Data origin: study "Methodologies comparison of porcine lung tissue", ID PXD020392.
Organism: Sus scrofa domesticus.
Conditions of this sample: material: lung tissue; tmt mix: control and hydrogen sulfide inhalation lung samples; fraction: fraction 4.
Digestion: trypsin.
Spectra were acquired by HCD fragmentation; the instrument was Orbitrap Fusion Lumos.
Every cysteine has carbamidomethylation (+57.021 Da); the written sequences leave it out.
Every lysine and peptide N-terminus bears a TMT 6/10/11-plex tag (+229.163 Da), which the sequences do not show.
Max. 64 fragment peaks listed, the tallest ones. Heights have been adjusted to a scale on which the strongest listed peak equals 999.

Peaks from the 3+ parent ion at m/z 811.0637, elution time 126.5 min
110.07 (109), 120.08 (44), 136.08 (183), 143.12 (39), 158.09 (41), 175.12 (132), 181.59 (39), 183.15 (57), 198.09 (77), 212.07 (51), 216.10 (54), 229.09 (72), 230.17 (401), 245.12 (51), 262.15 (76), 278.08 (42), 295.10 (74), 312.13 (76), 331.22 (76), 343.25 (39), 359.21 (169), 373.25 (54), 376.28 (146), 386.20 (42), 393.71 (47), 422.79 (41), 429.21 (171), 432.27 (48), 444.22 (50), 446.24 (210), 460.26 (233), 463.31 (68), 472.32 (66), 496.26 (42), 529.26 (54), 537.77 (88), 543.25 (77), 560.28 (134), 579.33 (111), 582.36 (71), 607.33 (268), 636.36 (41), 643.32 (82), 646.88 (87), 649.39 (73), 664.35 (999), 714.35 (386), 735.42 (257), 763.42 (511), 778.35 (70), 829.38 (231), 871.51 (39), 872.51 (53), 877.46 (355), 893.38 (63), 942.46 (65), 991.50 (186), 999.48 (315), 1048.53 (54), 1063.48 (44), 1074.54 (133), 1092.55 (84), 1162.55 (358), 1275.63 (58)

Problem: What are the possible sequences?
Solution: ETFGVNNTIYGIDAM[+15.9949]NPSSR, confident

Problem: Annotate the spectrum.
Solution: imm F at 120.08, imm Y at 136.08, y1-NH3 at 158.09, y1 at 175.12, internal-NT-H2O at 198.09, internal-NT at 216.10, internal-NN at 229.09, intact tag at 230.17, y2-NH3 at 245.12, y2 at 262.15, a1 at 331.22, b1 at 359.21, y4-NH3 at 429.21, a2 at 432.27, y4 at 446.24, b2 at 460.26, y5-NH3 at 543.25, y5 at 560.28, a3 at 579.33, b3 at 607.33, a4 at 636.36, y6-CH4SO at 643.32, b4 at 664.35, y7-CH4SO at 714.35, a5 at 735.42, b5 at 763.42, y7 at 778.35, y8-CH4SO at 829.38, b6 at 877.46, y8 at 893.38, y9-CH4SO at 942.46, b7 at 991.50, y10-CH4SO at 999.48, y10 at 1063.48, b8-H2O at 1074.54, b8 at 1092.55, y11-CH4SO at 1162.55, y12-CH4SO at 1275.63

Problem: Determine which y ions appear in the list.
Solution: y1, y2, y4, y5, y7, y8 and y10.

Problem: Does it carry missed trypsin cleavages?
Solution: Missed sites: 0.